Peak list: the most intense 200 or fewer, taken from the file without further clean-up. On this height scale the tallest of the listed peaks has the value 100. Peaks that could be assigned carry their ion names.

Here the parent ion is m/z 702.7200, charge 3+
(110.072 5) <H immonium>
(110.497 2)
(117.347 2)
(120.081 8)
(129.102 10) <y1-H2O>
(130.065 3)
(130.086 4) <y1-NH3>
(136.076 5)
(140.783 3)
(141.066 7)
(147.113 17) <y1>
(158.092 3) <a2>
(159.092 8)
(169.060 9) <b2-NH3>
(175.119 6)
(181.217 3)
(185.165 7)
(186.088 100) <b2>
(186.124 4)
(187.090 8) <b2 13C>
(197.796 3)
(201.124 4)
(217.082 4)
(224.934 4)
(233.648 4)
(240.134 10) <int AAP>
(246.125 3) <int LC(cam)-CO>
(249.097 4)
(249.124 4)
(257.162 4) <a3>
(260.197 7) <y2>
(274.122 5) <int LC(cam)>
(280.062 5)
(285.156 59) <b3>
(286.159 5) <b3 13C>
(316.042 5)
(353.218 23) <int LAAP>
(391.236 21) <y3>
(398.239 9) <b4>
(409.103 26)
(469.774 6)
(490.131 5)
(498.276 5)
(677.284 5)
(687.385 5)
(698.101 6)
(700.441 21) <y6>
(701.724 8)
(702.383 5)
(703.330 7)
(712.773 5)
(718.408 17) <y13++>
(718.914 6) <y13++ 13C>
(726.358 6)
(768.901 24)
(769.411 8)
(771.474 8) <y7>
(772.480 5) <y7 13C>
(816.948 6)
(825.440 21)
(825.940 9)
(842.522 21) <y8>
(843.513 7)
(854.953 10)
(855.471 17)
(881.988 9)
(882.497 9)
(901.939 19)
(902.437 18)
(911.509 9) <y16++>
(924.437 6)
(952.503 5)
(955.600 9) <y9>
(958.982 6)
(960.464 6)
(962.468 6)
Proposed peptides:
1. ANVILC(cam)SQQHLAAPLVMLK - probable, 90%
Molecular formula: C93H160N26O25S2 | Calculated monoisotopic mass: 2105.1489 Da | Bonds covered: 11 of 18 | Source protein: Polyunsaturated fatty acid lipoxygenase ALOX15 (ALOX15, P16050) | Protein positions: 286-304 | Neutral mass: 2105.138 Da

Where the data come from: Organism: Homo sapiens. Cleaved with trypsin. Fragmentation: HCD.